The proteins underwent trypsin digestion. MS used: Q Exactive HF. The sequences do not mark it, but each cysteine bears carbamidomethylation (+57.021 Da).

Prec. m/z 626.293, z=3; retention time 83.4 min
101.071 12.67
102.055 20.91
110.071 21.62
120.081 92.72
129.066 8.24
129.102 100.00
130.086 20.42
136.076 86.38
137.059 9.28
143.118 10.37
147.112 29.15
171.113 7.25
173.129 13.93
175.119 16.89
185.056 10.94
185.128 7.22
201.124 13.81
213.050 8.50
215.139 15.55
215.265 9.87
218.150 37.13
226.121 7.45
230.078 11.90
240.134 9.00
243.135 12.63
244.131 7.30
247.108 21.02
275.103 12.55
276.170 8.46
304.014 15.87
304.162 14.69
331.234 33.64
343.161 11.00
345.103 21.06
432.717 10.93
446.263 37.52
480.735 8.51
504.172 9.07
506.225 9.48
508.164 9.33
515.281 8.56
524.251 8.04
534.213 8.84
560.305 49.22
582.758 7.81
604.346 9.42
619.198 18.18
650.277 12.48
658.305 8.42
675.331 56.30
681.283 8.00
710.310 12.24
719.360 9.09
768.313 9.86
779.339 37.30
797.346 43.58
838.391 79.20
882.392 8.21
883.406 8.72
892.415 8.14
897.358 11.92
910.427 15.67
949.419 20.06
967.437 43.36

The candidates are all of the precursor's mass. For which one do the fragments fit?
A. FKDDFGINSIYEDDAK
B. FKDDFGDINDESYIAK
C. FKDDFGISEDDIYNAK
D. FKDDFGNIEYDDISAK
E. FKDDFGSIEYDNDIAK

E; FKDDFGSIEYDNDIAK. In terms of matched b and y ions, the counts are 5 for A, 6 for B, 8 for C, 5 for D and 13 for E.

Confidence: very strong
Labelled peaks: y1+ +K (147.112), y2+ +A (218.150), y3+ +I (331.234), y4+ +D (446.263), y5+ +N (560.305), y6+ +D (675.331), y7+ +Y (838.391), y8+ +E (967.437), b2+ +FK (276.170), b4+ +DD (506.225), b6+ +FG (710.310), b7+ +S (797.346), b8+ +I (910.427), y1-H2O+ (129.102), y1-NH3+ (130.086), y2-NH3+ (201.124), y6-NH3+ (658.305), y8-H2O+ (949.419), b7-H2O+ (779.339), b8-H2O+ (892.415), b11-H2O++ (650.277), int. IA (185.128), int. IE-CO (215.139), int. DN (230.078), int. IE (243.135), int. KD (244.131), int. NDI (343.161), int. DND (345.103), int. YDND (508.164), imm. E (102.055), imm. F (120.081), imm. Y (136.076)